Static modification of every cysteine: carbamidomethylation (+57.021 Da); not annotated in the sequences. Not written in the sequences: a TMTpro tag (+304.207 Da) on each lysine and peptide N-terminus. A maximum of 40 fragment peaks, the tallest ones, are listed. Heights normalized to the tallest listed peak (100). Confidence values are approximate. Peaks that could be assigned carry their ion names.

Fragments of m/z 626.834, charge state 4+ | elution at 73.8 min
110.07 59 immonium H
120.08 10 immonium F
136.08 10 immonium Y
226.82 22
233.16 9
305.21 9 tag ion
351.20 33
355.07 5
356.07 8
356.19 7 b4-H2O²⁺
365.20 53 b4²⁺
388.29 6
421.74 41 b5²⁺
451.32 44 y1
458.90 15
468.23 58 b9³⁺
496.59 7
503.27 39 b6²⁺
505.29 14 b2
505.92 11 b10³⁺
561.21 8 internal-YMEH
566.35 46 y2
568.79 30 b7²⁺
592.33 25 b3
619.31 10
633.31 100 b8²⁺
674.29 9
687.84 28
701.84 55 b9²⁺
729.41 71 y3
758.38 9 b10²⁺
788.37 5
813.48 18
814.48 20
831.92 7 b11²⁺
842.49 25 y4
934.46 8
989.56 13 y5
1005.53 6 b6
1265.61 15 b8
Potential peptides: {"AESHIYMEHLFIYDK": "99%"}
Calculated monoisotopic mass: 2503.3067 Da; Matched intensity: 79%; Cleavages seen: 13 of 14; Organism: Bdellovibrio bacteriovorus; Residues the ladder does not order: A1-E2

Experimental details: organism=Bdellovibrio bacteriovorus HD100. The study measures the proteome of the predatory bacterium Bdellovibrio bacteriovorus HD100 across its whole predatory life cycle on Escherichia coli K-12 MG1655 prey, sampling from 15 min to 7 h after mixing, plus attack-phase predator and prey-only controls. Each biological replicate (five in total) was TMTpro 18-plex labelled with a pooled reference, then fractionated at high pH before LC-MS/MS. Sample conditions: strain: HD100 and K-12 MG1655; material: cell pellet; genotype: wild type; medium: Ca/HEPES buffer. Proteolysis was carried out with trypsin. Spectra were acquired on Orbitrap Fusion Lumos.